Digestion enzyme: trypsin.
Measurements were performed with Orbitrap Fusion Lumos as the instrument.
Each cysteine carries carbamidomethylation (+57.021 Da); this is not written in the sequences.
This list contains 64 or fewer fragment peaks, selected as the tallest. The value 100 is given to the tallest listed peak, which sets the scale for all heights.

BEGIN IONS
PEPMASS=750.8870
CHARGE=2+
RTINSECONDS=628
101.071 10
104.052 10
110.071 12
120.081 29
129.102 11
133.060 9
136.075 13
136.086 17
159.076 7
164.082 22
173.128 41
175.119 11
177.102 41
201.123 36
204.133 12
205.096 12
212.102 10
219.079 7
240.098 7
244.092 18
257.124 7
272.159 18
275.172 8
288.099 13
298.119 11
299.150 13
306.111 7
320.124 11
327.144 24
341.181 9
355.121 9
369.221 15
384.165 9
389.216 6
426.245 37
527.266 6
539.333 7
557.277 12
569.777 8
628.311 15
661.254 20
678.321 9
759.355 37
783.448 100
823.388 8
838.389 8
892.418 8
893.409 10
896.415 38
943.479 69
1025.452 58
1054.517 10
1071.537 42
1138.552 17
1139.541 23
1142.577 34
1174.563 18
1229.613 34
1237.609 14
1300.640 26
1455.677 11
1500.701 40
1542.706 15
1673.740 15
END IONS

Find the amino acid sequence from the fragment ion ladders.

The precursor is at m/z 750.8870, its charge is 2+, and its neutral mass is 1499.759 Da.

y ladder (C-terminus first), start = water + proton (19.018):
y1 175.119: +156.101 = R
y3 369.221: +194.102 = a mass that would fit P + P
y4 426.245: +57.024 = G
y5 539.333: +113.088 = L/I
y7 783.448: +244.115 = a gap that could be F + P, or L/I + M
y8 943.479: +160.031 = C(+57.02)
y9 1071.537: +128.058 = Q
y10 1142.577: +71.040 = A
y12 1300.640: +158.063 = a gap that could be A + S, or G + T
Interval from the last y ion to the full peptide (MH+): 200.13 = a gap that could be L/I + S, or T + V

b ions: N-terminus first, starting mass one proton (1.007):
b2 201.123: +200.116 = a gap that could be L/I + S, or T + V
b3 272.159: +71.036 = A

From b 272.159, y 1142.577 and the neutral mass: 87.04 = S

Partial sequence: (200.116 Da)ASAQC(244.115 Da)LG(194.102 Da)R. L stands for leucine or isoleucine, which have the same mass.

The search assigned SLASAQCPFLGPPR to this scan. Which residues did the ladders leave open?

200.116 Da is SL, whose residues add up to 200.116.
244.115 Da is PF, whose residues add up to 244.121.
194.102 Da is PP, whose residues add up to 194.106.
Its calculated mass is 1499.755 Da, and the precursor gives 1499.759.

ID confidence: confident
Assignments:
101.07 Q immonium
120.08 F immonium
159.08 internal-AS
173.13 a2
175.12 y1
201.12 b2
272.16 b3
341.18 b4-H2O
369.22 y3
426.25 y4
539.33 y5
783.45 y7
943.48 y8
1054.52 y9-NH3
1071.54 y9
1142.58 y10
1300.64 y12